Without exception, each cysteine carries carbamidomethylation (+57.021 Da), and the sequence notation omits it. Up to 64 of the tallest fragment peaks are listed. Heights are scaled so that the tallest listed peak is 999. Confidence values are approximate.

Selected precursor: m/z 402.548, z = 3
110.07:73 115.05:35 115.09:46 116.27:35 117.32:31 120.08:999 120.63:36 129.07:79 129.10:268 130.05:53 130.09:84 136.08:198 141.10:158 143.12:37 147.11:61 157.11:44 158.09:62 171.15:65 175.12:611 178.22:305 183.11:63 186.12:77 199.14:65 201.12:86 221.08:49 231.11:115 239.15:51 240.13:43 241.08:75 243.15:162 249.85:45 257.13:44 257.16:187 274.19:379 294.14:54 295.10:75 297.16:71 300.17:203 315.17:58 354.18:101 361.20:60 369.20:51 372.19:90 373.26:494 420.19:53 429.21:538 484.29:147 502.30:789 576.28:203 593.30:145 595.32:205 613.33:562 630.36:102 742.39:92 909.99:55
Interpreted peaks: 175.12 is y1+; 274.19 is y2+; 373.26 is y3+; 502.30 is y4+; 630.36 is y5+; 300.17 is b2+; 429.21 is b3+; 576.28 is b4+; 157.11 is y1-H2O+; 158.09 is y1-NH3+; 257.16 is y2-NH3+; 484.29 is y4-H2O+; 613.33 is y5-NH3+; 171.15 is int. VV-CO; 199.14 is int. VV; 120.08 is Imm-F
Putative peptide: K[GG]GEFQEVVR
ID confidence: 0.99
Could also be: none
Chemical formula: C52H84N16O17
Calculated mass: 1204.6200 Da
Explained intensity: 61%
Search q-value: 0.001
Order not shown by the fragments: K1-G2

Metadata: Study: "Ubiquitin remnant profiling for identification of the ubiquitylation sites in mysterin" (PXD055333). Species of origin: Homo sapiens. Sample details: strain: HEK293T; material: cells; genotype: mysterin RING finger and ATPase mutant (H4014N/K2426A/K2775A) overexpression; extract: K-ε-GG ubiquitin remnant peptide enrichment. Enzyme used for proteolysis: trypsin. Instrument used: Orbitrap Fusion Lumos. Fragmentation used: HCD.